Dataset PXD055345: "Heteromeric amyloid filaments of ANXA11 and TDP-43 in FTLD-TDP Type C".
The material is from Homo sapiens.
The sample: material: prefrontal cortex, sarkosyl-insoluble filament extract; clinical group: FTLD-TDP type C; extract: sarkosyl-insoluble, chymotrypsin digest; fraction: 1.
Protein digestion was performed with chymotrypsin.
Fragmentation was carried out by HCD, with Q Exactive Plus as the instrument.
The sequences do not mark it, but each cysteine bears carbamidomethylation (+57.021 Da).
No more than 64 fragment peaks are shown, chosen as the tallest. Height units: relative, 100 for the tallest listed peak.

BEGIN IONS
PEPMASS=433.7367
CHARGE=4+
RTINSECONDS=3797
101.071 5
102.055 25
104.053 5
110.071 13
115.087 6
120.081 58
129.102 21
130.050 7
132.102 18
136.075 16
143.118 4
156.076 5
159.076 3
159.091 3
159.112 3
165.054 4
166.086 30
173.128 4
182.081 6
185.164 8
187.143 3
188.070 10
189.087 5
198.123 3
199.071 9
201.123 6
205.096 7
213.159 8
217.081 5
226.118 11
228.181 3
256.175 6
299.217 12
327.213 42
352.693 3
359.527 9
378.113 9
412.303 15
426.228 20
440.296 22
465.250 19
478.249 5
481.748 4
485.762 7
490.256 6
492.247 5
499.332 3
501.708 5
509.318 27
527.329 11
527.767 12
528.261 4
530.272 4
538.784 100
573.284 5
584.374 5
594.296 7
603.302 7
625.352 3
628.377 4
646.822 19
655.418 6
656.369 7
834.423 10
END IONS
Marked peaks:
y1	166.09
y4	625.35
y6²⁺	426.23
y7²⁺	490.26
y8²⁺	538.78
y8³⁺	359.53
y9²⁺	603.30
y10²⁺	646.82
b2	256.18
b3	327.21
b4	440.30
b5	527.33
b6	656.37
y6-NH3	834.42
y7-NH3²⁺	481.75
y8-NH3²⁺	530.27
y9-H2O²⁺	594.30
b2-NH3²⁺	120.08
b5-H2O	509.32
a2	228.18
a3	299.22
a4	412.30
a5	499.33
a6	628.38
internal LS-CO	173.13
internal SE-CO	189.09
internal PQ-CO	198.12
internal SE-H2O	199.07
internal LS	201.12
internal SE	217.08
internal PQ	226.12
immonium Q	101.07
immonium E	102.06
Proposed peptide: RVALSEPQPERRFF
Confidence: secure, 99%
Mods: none
Calculated monoisotopic mass: 1730.9216 Da
Bond coverage: 9 of 13
Species: Homo sapiens
Neutral mass: 1730.918 Da
Peptide ends: one end was not made by the enzyme
Order taken from the database: R1-V2, P9-E10, R11-F13